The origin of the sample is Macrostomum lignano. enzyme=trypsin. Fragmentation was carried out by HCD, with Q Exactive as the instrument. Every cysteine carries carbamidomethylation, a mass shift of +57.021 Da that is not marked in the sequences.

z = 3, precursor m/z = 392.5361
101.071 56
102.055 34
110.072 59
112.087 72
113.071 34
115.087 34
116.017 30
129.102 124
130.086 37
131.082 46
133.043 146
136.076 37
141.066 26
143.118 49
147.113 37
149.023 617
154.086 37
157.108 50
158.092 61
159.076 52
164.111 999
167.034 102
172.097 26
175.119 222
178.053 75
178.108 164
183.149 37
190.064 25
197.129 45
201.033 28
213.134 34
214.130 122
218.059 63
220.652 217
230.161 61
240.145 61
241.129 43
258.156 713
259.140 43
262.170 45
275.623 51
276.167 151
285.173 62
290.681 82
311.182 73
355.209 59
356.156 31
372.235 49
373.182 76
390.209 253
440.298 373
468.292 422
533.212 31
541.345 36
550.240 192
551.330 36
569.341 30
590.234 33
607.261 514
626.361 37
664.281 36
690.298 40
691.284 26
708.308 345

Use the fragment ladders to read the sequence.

The 3+ precursor ion, m/z 392.5361, has neutral mass 1174.586 Da.

The y ladder begins at 19.018 (water plus a proton) and is read from the C-terminus:
y1 175.119: +156.101 = R
y2 276.167: +101.048 = T
y3 390.209: +114.042 = N
y4 550.240: +160.031 = C(+57.02)
y5 607.261: +57.021 = G
y6 708.308: +101.047 = T
Last y -> MH+ (whole peptide): 467.29 = an open gap

b series, N-terminal end first, starting from the mass of a proton (1.007):
b2 258.156: +257.149 = a gap that may be E + K, or R + T (this step gives no order)
b3 355.209: +97.053 = P
b4 468.292: +113.083 = L/I
b5 569.341: +101.049 = T
b6 626.361: +57.020 = G

These singly charged ions give only part of the sequence: [257.149]PLTGCNTR. L = Leu or Ile.

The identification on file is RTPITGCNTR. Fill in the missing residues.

257.149 = RT (calculated 257.149)
Its calculated mass is 1174.588 Da, and the precursor gives 1174.586.

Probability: 0.99
Peaks accounted for: 112.087 [Imm-R-NH3], 131.082 [int(TG-CO)], 133.043 [Imm-C(cam)], 141.066 [int(TG-H2O)], 157.108 [y(1)-H2O], 158.092 [y(1)-NH3], 159.076 [int(TG)], 175.119 [y(1)], 178.108 [b(3)++], 190.064 [int(GC-CO)], 218.059 [int(GC)], 230.161 [a(2)], 240.145 [b(2)-H2O], 241.129 [b(2)-NH3], 258.156 [b(2)], 259.140 [y(2)-NH3], 275.623 [y(4)++], 276.167 [y(2)], 285.173 [b(5)++], 355.209 [b(3)], 373.182 [y(3)-NH3], 390.209 [y(3)], 440.298 [a(4)], 468.292 [b(4)], 533.212 [y(4)-NH3], 541.345 [a(5)], 550.240 [y(4)], 551.330 [b(5)-H2O], 569.341 [b(5)], 590.234 [y(5)-NH3], 607.261 [y(5)], 626.361 [b(6)], 690.298 [y(6)-H2O], 691.284 [y(6)-NH3], 708.308 [y(6)]